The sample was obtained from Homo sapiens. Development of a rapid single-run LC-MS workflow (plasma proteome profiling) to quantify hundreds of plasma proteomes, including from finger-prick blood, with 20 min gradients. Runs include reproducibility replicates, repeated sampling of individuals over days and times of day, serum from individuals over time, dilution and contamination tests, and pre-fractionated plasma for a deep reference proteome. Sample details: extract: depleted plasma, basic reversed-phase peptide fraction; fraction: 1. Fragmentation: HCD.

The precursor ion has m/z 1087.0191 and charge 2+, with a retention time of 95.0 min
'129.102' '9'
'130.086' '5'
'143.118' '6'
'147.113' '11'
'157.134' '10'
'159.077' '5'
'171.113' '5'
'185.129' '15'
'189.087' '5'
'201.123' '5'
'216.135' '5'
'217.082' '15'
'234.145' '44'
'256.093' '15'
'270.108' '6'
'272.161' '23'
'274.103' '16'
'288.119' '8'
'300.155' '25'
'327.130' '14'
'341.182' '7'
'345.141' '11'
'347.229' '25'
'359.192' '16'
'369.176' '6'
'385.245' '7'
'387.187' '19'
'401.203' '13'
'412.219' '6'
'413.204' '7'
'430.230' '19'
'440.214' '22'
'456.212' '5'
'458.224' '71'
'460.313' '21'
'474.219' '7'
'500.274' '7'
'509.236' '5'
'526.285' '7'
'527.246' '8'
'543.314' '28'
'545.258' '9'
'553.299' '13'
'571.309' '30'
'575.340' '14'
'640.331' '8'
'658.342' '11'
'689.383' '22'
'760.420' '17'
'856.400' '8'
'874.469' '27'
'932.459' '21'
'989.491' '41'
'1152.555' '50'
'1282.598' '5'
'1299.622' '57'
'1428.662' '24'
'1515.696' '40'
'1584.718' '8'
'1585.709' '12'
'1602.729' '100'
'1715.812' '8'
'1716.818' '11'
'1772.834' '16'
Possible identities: {"LADTGISSEFYDNANDLLSK": 0.99}
PTMs: none; Elemental formula: C94H145N23O36; Calculated monoisotopic mass: 2172.0223 Da; Source protein: Complement component C8 alpha chain (C8A, P07357); Position in protein: 220-239; Protein's organism: Homo sapiens; Order taken from the database: L1-A2
Fragment matches: 1602.729 y14, 458.224 b5, 1299.622 y11, 1152.555 y10, 234.145 y2, 989.491 y9, 1515.696 y13, 571.309 b6, 543.314 a6, 874.469 y8, 300.155 b3, 347.229 y3, 1428.662 y12, 272.161 a3, 440.214 b5-18, 689.383 y6, 460.313 y4, 430.230 a5, 387.187 internal DTGI, 760.420 y7, 359.192 internal TGIS, 274.103 internal DTG, 1772.834 y16, 256.093 internal DTG-18, 217.082 internal DT, 185.129 b2, 575.340 y5, 553.299 b6-18, 401.203 b4, 1585.709 y14-17, 345.141 internal ADTG, 147.113 y1, 658.342 b7, 1716.818 y15 13C, 157.134 a2, 129.102 y1-18, 640.331 b7-18, 1584.718 y14-18, 288.119 internal ADT, 1715.812 y15, 856.400 b9-18, 270.108 internal ADT-18, 143.118 internal GI-28, 130.086 y1-17, 201.123 internal IS, 216.135 y2-18, 159.077 internal TG, 189.087 internal DT-28, 171.113 internal GI, 1282.598 y11-17